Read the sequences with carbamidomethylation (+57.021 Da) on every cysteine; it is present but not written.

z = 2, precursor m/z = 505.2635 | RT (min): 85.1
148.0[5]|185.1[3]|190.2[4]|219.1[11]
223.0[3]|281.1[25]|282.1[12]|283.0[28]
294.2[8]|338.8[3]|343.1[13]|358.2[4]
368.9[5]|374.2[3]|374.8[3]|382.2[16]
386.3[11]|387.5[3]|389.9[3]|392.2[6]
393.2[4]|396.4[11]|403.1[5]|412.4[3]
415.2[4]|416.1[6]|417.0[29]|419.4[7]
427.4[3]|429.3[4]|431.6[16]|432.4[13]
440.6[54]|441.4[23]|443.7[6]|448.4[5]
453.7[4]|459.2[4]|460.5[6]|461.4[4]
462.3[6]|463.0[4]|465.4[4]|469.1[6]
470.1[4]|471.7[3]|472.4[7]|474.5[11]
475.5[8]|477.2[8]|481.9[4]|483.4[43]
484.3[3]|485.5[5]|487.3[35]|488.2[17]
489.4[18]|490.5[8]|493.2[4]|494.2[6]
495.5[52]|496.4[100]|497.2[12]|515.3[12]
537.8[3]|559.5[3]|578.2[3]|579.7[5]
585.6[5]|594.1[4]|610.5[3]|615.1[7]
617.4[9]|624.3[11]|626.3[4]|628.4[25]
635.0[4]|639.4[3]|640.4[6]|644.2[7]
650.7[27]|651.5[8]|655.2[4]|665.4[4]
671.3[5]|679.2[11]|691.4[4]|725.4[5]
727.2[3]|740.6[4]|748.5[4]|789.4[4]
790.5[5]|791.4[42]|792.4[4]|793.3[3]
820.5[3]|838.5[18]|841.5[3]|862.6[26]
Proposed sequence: (+43.01)-KLTELYAE
Estimated confidence: moderate, 65%
Close rivals: K(+43.01)LTELYAE - very low, 25%
Source protein: Uncharacterized ABC transporter ATP-binding protein YkpA (ykpA, O31716); Protein positions: 533-540; Protein's organism: Bacillus subtilis; Neutral mass: 1008.512 Da
Fragment ions, assuming the first:
mz,ion
148.0,y1
219.1,y2
382.2,y3
386.3,b3
396.4,b6(2+)
477.2,y4-H2O
487.3,a4
496.4,prec-H2O(2+)
515.3,b4
624.3,y5
628.4,b5
725.4,y6
791.4,b6
792.4,b6 iso1
820.5,y7-H2O
838.5,y7
862.6,b7

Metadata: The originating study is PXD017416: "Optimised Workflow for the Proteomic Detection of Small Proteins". organism=Bacillus subtilis subsp. subtilis str. 168. Conditions of this sample: strain: 168 trp+; material: cells; extract: Lys-C digest; method: LTQ Orbitrap Elite, CID. For these spectra the fragmentation method was CID. MS2 resolution: low (0.5 m/z tolerance).